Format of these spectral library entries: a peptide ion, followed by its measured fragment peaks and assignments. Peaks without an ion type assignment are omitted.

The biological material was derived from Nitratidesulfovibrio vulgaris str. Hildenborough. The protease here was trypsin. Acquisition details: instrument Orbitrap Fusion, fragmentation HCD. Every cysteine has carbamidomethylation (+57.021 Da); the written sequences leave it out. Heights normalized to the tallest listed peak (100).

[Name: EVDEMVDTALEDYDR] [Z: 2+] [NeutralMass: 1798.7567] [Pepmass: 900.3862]
#M/Z Height Ion
102.055 7 a1
175.120 14 y1
201.124 13 a2
211.109 8 b2-H2O
229.118 9 b2
245.078 51 int DE
326.136 12 b3-H2O
376.119 12 int DEM
447.190 30 int MVDT
453.212 26 y3
455.179 24 b4-H2O
473.191 24 b4
568.241 25 y4
685.285 7 b6-H2O
697.283 32 y5
810.367 25 y6
881.401 34 y7
982.448 32 y8
1097.480 100 y9
1196.548 64 y10
1327.595 22 y11
1571.655 12 y13
$$$$
Probability correct: 99%

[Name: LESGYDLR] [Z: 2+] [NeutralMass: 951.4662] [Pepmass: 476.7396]
#M/Z Height Ion
102.055 6 immonium E
136.076 23 immonium Y
175.120 19 y1
215.140 59 a2
243.135 19 b2
288.204 66 y2
403.233 4 y3
623.316 18 y5
710.349 100 y6
821.379 5 y7-H2O
839.393 20 y7
$$$$
Probability correct: 99%

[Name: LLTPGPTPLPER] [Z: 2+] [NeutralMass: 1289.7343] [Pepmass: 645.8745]
#M/Z Height Ion
127.087 2 int PG-CO
155.082 10 int PG
171.113 8 int TP-CO
175.119 6 y1
181.098 3 int TP-H2O
187.145 1 int LT-CO
199.109 9 int TP
199.182 30 a2
215.140 3 int LT
227.176 40 b2
238.118 1 int TPG-H2O
256.130 7 int TPG
328.225 14 b3
347.699 8 y6-H2O²⁺
353.183 8 int TPGP
401.216 11 y3
405.231 16 y7²⁺
433.741 5 y8²⁺
473.262 12 y9-H2O²⁺
482.268 67 y9²⁺
514.302 2 y4
523.789 14 y10-H2O²⁺
532.793 36 y10²⁺
563.319 2 int PGPTPL
580.329 4 y11-H2O²⁺
611.354 60 y5
636.869 2 prec-H2O²⁺
712.404 6 y6
809.455 27 y7
866.477 38 y8
872.530 2 b9-H2O
963.531 100 y9
1064.579 14 y10
$$$$
Probability correct: 99%

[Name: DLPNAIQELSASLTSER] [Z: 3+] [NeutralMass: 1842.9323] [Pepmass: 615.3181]
#M/Z Height Ion
101.071 3 immonium Q
102.055 7 immonium E
131.082 4 int SA-CO
159.077 9 int SA
175.120 18 y1
187.145 9 int LT-CO
201.124 100 a2
212.104 19 int PN
215.140 3 int LT
228.099 2 int SAS-H2O
229.119 22 b2
242.151 2 int IQ
243.134 2 int EL
246.110 2 int SAS
258.109 6 int QE
283.141 34 int PNA
304.163 5 y2
337.678 5 y6-H2O²⁺
371.195 8 int IQE
391.195 22 y3
396.225 20 int LPNA
440.216 3 b4
442.233 3 int AIQE
475.217 2 y4-NH3
483.259 2 a5
492.243 71 y4
511.253 16 b5
524.285 18 int PNAIQ
601.809 2 y11-H2O²⁺
605.328 33 y5
624.338 7 b6
653.329 43 int PNAIQE
674.350 7 y6-H2O
692.360 78 y6
745.388 7 y7-H2O
752.399 2 b7
763.397 47 y7
808.425 7 y15²⁺
832.419 15 y8-H2O
850.430 97 y8
853.447 6 a8
864.419 3 b8-NH3
881.441 15 b8
945.508 3 y9-H2O
963.513 18 y9
994.516 2 b9
1074.541 6 y10-H2O
1092.555 16 y10
1202.606 5 y11-H2O
1220.613 16 y11
1404.737 2 y13
$$$$
Probability correct: 99%